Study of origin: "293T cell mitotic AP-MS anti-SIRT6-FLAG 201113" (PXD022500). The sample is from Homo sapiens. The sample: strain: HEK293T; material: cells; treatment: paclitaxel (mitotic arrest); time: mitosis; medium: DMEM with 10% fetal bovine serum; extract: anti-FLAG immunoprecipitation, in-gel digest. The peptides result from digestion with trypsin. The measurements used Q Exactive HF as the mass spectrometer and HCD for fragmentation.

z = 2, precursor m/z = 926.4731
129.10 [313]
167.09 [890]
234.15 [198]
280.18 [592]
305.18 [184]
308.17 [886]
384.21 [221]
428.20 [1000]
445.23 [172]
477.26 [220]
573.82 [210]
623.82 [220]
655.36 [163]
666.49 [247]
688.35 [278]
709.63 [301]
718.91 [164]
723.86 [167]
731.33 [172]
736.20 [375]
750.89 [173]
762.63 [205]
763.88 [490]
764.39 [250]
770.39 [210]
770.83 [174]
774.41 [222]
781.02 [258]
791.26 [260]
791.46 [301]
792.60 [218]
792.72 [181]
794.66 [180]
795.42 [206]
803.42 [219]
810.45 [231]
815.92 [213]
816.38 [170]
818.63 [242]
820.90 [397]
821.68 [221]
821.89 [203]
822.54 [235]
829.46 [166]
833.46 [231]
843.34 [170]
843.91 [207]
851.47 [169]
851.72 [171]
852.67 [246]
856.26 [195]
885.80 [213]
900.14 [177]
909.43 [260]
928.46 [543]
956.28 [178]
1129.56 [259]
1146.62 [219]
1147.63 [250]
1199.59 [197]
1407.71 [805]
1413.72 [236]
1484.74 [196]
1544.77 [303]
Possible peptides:
1. [Carbamidomethyl]-HLHPIQTSFQEATASK - 0.40
2. H[Carbamidomethyl]LHPIQTSFQEATASK - 0.35
3. anything else - 0.25
Precursor neutral mass: 1850.932 Da
Peak annotations under the best match: [(167.09, "a1"), (308.17, "b2"), (1407.71, "y13"), (280.18, "a2"), (763.88, "y14-H2O++"), (129.10, "y1-H2O"), (1544.77, "y14"), (688.35, "b11++"), (623.82, "b10++"), (477.26, "y5"), (234.15, "y2"), (305.18, "y3"), (445.23, "b3"), (723.86, "b12++"), (655.36, "b5")]